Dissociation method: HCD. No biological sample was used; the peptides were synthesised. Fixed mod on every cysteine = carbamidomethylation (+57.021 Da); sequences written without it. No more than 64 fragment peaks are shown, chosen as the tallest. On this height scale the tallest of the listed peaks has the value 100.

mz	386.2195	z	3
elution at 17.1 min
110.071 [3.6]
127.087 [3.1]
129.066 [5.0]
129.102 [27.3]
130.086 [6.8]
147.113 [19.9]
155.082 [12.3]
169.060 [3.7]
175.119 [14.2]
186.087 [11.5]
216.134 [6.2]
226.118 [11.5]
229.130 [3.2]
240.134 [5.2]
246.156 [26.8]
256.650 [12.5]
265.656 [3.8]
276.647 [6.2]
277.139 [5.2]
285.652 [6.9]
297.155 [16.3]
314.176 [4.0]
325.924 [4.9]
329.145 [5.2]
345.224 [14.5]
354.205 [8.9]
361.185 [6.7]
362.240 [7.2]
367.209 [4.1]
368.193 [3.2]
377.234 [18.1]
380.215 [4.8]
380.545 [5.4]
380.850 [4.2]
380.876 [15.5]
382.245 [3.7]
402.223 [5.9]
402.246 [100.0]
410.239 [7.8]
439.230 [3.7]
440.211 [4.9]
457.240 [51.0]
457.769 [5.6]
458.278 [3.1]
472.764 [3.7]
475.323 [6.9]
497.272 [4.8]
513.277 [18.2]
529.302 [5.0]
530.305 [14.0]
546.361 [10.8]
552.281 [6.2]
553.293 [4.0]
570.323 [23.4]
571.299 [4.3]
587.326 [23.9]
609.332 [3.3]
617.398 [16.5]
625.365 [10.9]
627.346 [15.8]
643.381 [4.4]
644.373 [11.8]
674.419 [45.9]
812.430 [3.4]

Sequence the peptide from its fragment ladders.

Precursor (3+) at m/z 386.2195: neutral mass 1155.637 Da.

From the C-terminus, the y series, with water plus one proton (19.018) as its origin:
y1 175.119: +156.101 = R
y2 246.156: +71.037 = A
y3 345.224: +99.068 = V
y4 402.246: +57.022 = G
y5 530.305: +128.059 = Q
y6 587.326: +57.021 = G
End of the y ladder to MH+: 569.32 = an open gap

b ladder, read from the N-terminal end, beginning with a proton (1.007):
b(n) 457.240: +456.233 = an open gap
b(n) 570.323: +113.083 = L/I
b(n) 627.346: +57.023 = G
b(n) 812.430: +185.084 = a gap that could be A + N, or G + Q
From the final b ion to the full peptide (MH+, water subtracted): 326.20 = an open gap

These steps get as far as [456.233 Da]LGQGVAR, leaving the gaps open. Any L could be I.

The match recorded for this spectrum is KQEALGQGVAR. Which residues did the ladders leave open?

The gap of 456.233 is KQEA, calculated 456.233.
Its calculated mass is 1155.636 Da, and the precursor gives 1155.637.

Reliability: almost certain
Assigned peaks: {"175.119": "y1", "246.156": "y2", "345.224": "y3", "402.246": "y4", "530.305": "y5", "265.656": "y5++", "587.326": "y6", "457.240": "b4", "570.323": "b5", "627.346": "b6", "314.176": "b6++", "812.430": "b8", "229.130": "y2-NH3", "513.277": "y5-NH3", "285.652": "y6-NH3++", "240.134": "b2-NH3", "368.193": "b3-H2O", "439.230": "b4-H2O", "440.211": "b4-NH3", "553.293": "b5-NH3", "609.332": "b6-H2O", "380.215": "parent-H2O+++", "380.545": "parent-NH3+++", "186.087": "int. GQ", "329.145": "int. QEA"}
Probably co-isolated: LLRPGAAISKK/3 at m/z 385.25, with y1 147.113, y3 362.240, y4 475.323, y5 546.361, y6 617.398, y7 674.419